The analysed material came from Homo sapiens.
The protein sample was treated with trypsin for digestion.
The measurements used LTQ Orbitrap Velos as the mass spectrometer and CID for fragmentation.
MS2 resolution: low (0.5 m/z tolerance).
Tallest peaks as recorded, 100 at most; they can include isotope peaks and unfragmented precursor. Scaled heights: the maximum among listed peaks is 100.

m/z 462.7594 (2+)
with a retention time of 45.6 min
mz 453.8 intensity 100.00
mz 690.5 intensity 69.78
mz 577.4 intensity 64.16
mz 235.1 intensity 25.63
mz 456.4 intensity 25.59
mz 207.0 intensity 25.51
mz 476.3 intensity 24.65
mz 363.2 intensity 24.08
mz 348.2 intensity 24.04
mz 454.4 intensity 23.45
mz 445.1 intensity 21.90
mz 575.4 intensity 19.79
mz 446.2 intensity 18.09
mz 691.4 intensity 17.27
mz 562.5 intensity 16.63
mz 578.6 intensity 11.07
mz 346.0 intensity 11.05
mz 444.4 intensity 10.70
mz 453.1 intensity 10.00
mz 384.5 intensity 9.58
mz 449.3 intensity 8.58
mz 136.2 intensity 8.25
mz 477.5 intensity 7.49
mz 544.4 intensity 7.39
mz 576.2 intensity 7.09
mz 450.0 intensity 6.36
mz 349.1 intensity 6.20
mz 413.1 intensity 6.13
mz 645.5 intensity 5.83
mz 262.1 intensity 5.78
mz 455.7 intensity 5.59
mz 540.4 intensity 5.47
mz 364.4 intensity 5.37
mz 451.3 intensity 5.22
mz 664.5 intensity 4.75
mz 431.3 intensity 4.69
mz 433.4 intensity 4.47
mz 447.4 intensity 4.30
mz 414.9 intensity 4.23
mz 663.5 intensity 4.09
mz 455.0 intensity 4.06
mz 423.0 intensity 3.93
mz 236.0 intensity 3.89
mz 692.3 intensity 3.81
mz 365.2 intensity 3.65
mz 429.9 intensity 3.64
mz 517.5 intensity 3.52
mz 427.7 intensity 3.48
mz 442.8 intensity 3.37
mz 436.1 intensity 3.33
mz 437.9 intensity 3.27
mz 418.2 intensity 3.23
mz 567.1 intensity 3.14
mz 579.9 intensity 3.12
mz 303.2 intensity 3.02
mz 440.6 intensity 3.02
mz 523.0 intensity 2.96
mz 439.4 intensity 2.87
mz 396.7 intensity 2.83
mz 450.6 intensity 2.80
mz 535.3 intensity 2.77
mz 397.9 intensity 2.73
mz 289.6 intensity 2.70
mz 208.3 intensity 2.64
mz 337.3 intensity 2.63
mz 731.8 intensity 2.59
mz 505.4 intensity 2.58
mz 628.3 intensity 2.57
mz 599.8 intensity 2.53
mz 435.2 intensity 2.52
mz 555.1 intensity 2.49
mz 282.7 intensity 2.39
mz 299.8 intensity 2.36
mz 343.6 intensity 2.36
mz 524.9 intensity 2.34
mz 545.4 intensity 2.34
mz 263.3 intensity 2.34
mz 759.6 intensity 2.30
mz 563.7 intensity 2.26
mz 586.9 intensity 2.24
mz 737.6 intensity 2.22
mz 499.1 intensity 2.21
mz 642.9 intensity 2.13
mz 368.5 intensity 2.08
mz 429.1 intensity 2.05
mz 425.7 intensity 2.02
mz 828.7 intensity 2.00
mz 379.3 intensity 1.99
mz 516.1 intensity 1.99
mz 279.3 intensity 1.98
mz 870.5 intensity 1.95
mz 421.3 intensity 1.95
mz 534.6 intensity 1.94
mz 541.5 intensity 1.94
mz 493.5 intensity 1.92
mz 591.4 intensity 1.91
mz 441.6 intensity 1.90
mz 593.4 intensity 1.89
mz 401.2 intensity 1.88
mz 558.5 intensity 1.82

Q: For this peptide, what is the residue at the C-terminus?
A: R, that is, arginine.

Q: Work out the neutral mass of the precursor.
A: 923.504 Da, obtained as 2 × (m/z − 1.00728).

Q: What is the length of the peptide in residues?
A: Residue count: 8.

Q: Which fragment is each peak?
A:
136.2: imm. Y
207.0: a2
235.1: b2
262.1: y2
346.0: y6++
348.2: b3
363.2: y3
431.3: b4-H2O
449.3: b4
453.8: p-H2O++
476.3: y4
477.5: y4 isotope
544.4: b5-H2O
545.4: b5-H2O isotope
562.5: b5
577.4: y5
663.5: b6
690.5: y6
691.4: y6 isotope

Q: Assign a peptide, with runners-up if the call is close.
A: AYLTLTSR, 99%